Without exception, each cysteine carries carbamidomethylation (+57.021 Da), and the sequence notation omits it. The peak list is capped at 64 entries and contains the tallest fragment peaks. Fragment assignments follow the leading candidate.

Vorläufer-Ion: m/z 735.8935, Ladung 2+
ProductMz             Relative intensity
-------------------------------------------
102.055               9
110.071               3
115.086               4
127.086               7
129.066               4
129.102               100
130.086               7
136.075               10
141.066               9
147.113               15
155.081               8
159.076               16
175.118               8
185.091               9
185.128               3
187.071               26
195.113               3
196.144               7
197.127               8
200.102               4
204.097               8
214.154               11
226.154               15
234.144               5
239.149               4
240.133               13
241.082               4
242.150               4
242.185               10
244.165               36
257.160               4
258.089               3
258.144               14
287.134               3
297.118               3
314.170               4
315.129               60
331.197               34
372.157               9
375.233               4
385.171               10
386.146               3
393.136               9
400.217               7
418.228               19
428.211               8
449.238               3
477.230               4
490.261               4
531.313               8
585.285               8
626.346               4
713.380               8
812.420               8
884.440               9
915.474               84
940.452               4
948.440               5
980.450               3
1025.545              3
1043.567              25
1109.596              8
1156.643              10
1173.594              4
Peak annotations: 147.113 [y1 +K]; 234.144 [y2 +S]; 331.197 [y3 +P]; 418.228 [y4 +S]; 531.313 [y5 +I]; 915.474 [y9]; 1043.567 [y10 +K]; 1156.643 [y11 +I]; 187.071 [b2 +DA]; 315.129 [b3 +Q]; 428.211 [b4 +I]; 129.102 [y1-18]; 130.086 [y1-17]; 314.170 [y3-17]; 400.217 [y4-18]; 449.238 [y9-18^2]; 297.118 [b3-18]; 159.076 [a2]; 287.134 [a3]; 127.086 [int PG-28]; 155.081 [int PG]; 185.091 [int SP]; 200.102 [int AQ]; 214.154 [int QI-28]; 226.154 [int KP]; 242.150 [int QI]; 242.185 [int IK]; 385.171 [int PGTE]; 585.285 [int PGTEIS]; 102.055 [E immonium]
Possible sequences:
1. DAQIKPGTEISPSK, secure, 99%
Modified residues: none
Theoretical neutral mass: 1469.7726 Da
Error: -0.1 ppm
Backbone bonds with an ion: 9 of 13
Taxon: Mytilus edulis
Precursor neutral mass: 1469.772 Da
Residues the ladder does not order: D1-A2, P6-E9

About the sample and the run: Organism: Mytilus edulis. Recorded for this sample: material: digestive gland mitochondria; extract: phosphoprotein enrichment; treatment: normoxic control. The protein sample was treated with trypsin for digestion. MS instrument: Q Exactive.